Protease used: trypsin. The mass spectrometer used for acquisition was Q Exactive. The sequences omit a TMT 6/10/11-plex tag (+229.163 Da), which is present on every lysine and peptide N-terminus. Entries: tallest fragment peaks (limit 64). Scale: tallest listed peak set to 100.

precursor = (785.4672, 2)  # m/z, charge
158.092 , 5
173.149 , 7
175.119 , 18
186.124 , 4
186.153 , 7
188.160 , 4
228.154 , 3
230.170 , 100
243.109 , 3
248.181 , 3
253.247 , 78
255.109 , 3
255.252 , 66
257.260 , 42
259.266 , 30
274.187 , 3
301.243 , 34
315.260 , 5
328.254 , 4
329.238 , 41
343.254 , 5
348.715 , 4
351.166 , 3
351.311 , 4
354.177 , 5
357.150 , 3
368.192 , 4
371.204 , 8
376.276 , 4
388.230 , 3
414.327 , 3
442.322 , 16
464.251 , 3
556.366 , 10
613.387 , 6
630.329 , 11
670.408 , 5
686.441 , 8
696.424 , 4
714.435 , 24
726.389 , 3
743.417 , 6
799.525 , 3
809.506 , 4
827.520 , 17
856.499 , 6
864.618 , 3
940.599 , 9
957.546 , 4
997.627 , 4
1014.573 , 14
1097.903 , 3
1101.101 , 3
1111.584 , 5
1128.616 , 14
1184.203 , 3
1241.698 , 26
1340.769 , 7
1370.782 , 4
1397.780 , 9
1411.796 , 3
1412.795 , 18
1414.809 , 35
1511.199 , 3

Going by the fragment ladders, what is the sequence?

The precursor has m/z 785.4672 and charge 2+, which gives a neutral mass of 1568.920 Da.

Here is the y series, read from the C-terminus and starting from water plus a proton (19.018):
y1 175.119: +156.101 = R
y2 274.187: +99.068 = V
y3 388.230: +114.043 = N
y? 630.329: +242.099 = a gap that fits N + Q (order open)
y? 743.417: +113.088 = L/I
y? 856.499: +113.082 = L/I
y? 957.546: +101.047 = T
y? 1014.573: +57.027 = G
y? 1128.616: +114.043 = N
y? 1241.698: +113.082 = L/I
Gap between the last y ion and the whole peptide (MH+): 328.23 = V with the terminal +229.16

b ladder (N-terminus first), start = proton (1.007):
b1 329.238: +328.231 = V with the terminal +229.16
b2 442.322: +113.084 = L/I
b3 556.366: +114.044 = N
b4 613.387: +57.021 = G
b5 714.435: +101.048 = T
b6 827.520: +113.085 = L/I
b7 940.599: +113.079 = L/I
b8 997.627: +57.028 = G

Between the cleavages of b 997.627 and y 388.230, by the precursor mass: 185.08 = a gap that fits A + N, or G + Q (order open)

These singly charged ions give only part of the sequence: VLNGTLLG{185.08}NVR. L stands for leucine or isoleucine, which have the same mass.

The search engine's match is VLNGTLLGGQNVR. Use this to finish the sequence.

185.08 Da is GQ, whose residues add up to 185.080.
The whole peptide comes to 1568.920 Da, against 1568.920 measured.

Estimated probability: 0.99
Explained peaks: y1 at 175.119 | y2 at 274.187 | y3 at 388.230 | y6 at 630.329 | y7 at 743.417 | y8 at 856.499 | y9 at 957.546 | y10 at 1014.573 | y11 at 1128.616 | y12 at 1241.698 | b1 at 329.238 | b2 at 442.322 | b3 at 556.366 | b4 at 613.387 | b5 at 714.435 | b6 at 827.520 | b7 at 940.599 | b8 at 997.627 | y1-NH3 at 158.092 | y3-NH3 at 371.204 | y7-NH3 at 726.389 | y11-NH3 at 1111.584 | b5-H2O at 696.424 | b6-H2O at 809.506 | a1 at 301.243 | a2 at 414.327 | a5 at 686.441 | a6 at 799.525 | int. GGQ at 243.109 | int. GGQN at 357.150 | cleaved tag at 230.170